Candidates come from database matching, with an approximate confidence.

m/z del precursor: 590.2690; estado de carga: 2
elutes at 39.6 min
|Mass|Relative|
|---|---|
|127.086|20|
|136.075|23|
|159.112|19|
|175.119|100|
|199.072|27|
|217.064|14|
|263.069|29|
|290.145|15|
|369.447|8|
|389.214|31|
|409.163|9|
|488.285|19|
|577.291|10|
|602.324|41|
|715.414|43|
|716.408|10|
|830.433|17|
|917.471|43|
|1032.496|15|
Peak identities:
- 175.119: y_1
- 917.471: y_8
- 715.414: y_6
- 602.324: y_5
- 389.214: y_3
- 263.069: b_2
- 199.072: b_2-64
- 488.285: y_4
- 830.433: y_7
- 290.145: y_2
- 1032.496: y_9
Candidate: M[+15.9949]DSDLNVVDR
Certainty: almost certain
Modified residues: oxidation on M1 | Molecular formula: C46H78N14O20S | Precursor error: -0.3 ppm | Share of listed intensity explained: 77% | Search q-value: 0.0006 | Taxon: Salpingoeca rosetta | Stretches of unproven order: none

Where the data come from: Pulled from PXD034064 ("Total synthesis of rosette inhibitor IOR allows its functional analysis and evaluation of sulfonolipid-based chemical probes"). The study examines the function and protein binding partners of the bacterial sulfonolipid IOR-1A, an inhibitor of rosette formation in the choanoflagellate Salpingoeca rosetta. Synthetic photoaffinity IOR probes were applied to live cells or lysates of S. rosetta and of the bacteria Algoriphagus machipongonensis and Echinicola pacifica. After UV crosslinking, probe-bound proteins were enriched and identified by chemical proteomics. Digestion of the proteins employed trypsin.